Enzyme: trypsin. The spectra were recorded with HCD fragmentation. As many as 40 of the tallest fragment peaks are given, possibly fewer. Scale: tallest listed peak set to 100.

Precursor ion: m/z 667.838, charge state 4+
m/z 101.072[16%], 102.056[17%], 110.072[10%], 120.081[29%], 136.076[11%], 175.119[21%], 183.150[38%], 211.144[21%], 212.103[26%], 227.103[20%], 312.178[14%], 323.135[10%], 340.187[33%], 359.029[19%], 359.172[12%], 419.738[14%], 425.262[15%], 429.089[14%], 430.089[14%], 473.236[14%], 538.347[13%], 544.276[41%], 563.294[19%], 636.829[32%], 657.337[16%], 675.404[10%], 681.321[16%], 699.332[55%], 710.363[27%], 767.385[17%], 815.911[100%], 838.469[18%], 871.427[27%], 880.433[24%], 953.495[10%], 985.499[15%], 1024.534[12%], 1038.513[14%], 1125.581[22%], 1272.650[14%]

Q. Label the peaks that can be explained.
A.
101.072 → immonium Q
102.056 → immonium E
110.072 → immonium H
120.081 → immonium F
136.076 → immonium Y
175.119 → y1
183.150 → int. PI-CO
211.144 → int. PI
212.103 → int. PN
227.103 → int. PE
312.178 → y2
340.187 → int. EPI
359.172 → int. PNF
419.738 → y6 2+
425.262 → y3
473.236 → b5
538.347 → y4
544.276 → y13 3+
563.294 → y9 2+
636.829 → y10 2+
657.337 → y16 3+
675.404 → y5
681.321 → b7-H2O
699.332 → b7
710.363 → y11 2+
767.385 → y12 2+
815.911 → y13 2+
838.469 → y6
871.427 → y14-H2O 2+
880.433 → y14 2+
953.495 → y7
985.499 → y16 2+
1024.534 → y8
1038.513 → b10
1125.581 → y9
1272.650 → y10

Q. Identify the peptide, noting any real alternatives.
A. LSQGSPEPIEPNFFTADYHLLHR
Certainty: 99%